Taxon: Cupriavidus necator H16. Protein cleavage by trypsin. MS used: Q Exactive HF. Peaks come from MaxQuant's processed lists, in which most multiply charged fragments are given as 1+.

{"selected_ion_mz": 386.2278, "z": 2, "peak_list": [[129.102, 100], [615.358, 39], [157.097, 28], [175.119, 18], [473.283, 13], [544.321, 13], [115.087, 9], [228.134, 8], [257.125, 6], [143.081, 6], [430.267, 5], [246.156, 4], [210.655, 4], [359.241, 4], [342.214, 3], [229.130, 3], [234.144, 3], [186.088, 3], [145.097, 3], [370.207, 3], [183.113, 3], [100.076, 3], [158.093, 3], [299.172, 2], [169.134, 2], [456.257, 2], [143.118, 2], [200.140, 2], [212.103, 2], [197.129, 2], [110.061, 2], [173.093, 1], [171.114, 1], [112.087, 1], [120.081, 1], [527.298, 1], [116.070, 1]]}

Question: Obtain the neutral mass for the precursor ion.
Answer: Computed: 770.441 Da. Method: (m/z − 1.00728) × 2.

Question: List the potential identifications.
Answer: GVAANLAR
Confidence in the match: 99%

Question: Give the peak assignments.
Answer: 112.087 = immonium R-17, 115.087 = int AA-28, 129.102 = a2, 143.081 = int AA, 143.118 = int VA-28, 157.097 = b2, 158.093 = y1-17, 171.114 = int VA, 175.119 = y1, 186.088 = int AN, 200.140 = a3, 228.134 = b3, 229.130 = y2-17, 246.156 = y2, 257.125 = int AAN, 299.172 = b4, 342.214 = y3-17, 359.241 = y3, 370.207 = int AANL, 456.257 = y4-17, 473.283 = y4, 527.298 = y5-17, 544.321 = y5, 615.358 = y6

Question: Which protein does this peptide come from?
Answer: ABC-type transporter, periplasmic component: FeTfamily (H16_A0759, Q0KDL4), residues 192 to 199.

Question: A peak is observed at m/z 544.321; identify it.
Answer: m/z 544.321, ion y5, the last 5 residues (ANLAR), charge 1+.

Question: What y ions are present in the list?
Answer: y1, y2, y3, y4, y5 and y6.